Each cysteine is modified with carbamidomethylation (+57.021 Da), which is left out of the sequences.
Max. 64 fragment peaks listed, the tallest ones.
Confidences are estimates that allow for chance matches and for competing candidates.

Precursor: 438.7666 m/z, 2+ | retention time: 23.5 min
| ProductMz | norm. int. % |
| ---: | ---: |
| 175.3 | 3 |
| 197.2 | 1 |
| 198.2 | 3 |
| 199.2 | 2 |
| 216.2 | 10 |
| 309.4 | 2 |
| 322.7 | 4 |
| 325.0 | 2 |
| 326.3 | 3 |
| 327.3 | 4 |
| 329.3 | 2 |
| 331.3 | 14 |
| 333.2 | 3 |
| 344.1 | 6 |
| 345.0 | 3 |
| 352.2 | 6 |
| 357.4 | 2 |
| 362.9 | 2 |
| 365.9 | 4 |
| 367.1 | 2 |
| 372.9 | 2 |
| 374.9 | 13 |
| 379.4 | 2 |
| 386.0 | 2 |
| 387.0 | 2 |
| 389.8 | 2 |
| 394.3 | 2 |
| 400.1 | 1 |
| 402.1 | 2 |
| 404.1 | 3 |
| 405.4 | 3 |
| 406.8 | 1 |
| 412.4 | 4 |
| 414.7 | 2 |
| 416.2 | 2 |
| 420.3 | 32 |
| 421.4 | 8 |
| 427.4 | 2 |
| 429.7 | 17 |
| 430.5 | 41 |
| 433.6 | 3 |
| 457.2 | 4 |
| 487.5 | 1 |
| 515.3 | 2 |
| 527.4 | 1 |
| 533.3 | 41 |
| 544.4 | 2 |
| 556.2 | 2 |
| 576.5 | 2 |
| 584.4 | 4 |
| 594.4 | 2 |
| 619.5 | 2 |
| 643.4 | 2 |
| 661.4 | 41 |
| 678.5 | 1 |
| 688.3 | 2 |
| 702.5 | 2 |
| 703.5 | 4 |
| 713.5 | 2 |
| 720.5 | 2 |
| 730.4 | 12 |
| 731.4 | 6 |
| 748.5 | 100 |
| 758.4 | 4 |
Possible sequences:
1) KSKISASR	99%
Modified residues: none; Elemental formula: C36H69N13O12; Error: -0.2 ppm; Share of listed intensity explained: 66%; Bond coverage: 6 of 7; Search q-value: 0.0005; Source protein: Troponin I, cardiac muscle (TNNI3, A0ABM5EI20); Residues: 72-79; Organism: Pogona vitticeps; Precursor neutral mass: 875.519 Da
Matched peaks:
  175.3 y1+
  333.2 y3+
  420.3 y4+
  533.3 y5+
  661.4 y6+
  331.3 y6++
  748.5 y7+
  374.9 y7++
  216.2 b2+
  544.4 b5+
  730.4 y7-H2O+
  198.2 b2-H2O+
  326.3 b3-H2O+
  327.3 b3-NH3+
  429.7 precursor-H2O++
  421.4 y4+ isotope

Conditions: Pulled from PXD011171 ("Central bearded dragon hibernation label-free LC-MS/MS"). The sample under study is from Pogona vitticeps. Digestion protease: trypsin. The instrument in this experiment was Orbitrap Fusion Lumos. The fragment scans are low resolution (about ±0.5 m/z).